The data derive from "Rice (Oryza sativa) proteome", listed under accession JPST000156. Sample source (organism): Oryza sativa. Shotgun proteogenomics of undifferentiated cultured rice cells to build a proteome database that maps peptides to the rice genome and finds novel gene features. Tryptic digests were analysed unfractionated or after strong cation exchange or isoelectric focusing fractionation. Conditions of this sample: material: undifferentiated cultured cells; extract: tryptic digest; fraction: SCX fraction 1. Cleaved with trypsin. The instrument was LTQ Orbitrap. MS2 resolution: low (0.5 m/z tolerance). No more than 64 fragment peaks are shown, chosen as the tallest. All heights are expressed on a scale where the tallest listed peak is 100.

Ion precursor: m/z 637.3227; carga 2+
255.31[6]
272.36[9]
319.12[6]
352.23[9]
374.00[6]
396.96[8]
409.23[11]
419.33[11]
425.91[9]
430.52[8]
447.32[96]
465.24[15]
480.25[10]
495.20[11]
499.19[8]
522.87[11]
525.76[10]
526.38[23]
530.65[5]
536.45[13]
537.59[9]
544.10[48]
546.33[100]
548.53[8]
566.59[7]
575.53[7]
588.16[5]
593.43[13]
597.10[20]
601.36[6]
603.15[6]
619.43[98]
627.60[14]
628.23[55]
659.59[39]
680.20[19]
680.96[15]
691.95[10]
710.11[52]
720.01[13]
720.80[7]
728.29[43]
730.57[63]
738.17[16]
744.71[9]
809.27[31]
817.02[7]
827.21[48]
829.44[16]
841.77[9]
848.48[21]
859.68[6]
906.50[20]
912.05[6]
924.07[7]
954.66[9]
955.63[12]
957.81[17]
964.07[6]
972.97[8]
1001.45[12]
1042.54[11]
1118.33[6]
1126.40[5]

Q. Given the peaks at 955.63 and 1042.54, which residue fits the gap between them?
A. That is a gap of 86.91, so it matches serine (S) (residue mass 87.03).

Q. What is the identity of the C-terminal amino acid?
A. R, arginine.

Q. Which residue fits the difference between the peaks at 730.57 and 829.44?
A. They sit 98.87 apart, and that matches valine (V) (residue mass 99.07).

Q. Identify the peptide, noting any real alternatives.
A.
1) EGEEVALVQSGR (99%)

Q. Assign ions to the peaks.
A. 319.12 = y3 | 447.32 = y4 | 526.38 = b5-H2O | 544.10 = b5 | 546.33 = y5 | 597.10 = b6-H2O | 628.23 = prec-H2O^2+ | 659.59 = y6 | 728.29 = b7 | 730.57 = y7 | 827.21 = b8 | 829.44 = y8 | 955.63 = b9 | 1042.54 = b10

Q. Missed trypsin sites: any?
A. No missed cleavages.

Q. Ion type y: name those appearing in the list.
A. y3, y4, y5, y6, y7 and y8.

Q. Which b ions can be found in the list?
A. b5, b7, b8, b9 and b10.